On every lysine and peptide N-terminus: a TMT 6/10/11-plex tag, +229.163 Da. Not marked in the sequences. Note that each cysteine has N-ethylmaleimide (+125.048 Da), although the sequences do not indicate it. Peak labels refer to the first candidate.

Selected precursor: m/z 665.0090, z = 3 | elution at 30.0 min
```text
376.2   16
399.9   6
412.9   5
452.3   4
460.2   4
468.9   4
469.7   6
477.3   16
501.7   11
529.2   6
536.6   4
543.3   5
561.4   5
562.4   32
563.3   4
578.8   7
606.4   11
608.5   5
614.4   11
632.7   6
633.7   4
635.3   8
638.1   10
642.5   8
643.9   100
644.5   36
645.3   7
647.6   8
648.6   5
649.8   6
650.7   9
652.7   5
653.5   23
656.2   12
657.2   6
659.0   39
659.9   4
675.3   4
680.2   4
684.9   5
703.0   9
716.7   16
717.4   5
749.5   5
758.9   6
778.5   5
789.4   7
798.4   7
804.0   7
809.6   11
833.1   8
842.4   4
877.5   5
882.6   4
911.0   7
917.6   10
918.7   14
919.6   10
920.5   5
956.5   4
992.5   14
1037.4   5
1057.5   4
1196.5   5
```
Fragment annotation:
mz,ion
376.2,y1 +K
477.3,y2 +T
614.4,y3 +H
842.4,y4 +C
956.5,y5 +N
1057.5,y6 +T
833.1,y11++
675.3,b4
789.4,b5 +N
468.9,b6++ +F
1037.4,b7 +T
809.6,b11++
659.0,precursor-H2O+++
Best match: VMSQNFTNCHTK, 0.99
Mods: only the fixed ones
Calculated mass: 1991.9963 Da
Intensity explained: 20%
Bonds covered: 9 of 11
Observed mass: 1992.005 Da
Residues whose order the peaks leave open: M2-Q4

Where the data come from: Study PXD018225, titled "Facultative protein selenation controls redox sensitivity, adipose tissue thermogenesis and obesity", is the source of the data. Organism(s): Mus musculus. For digestion, trypsin was used. Mass spectrometer: LTQ Orbitrap Velos. Fragmentation method: CID. Fragment tolerance: 0.5 m/z.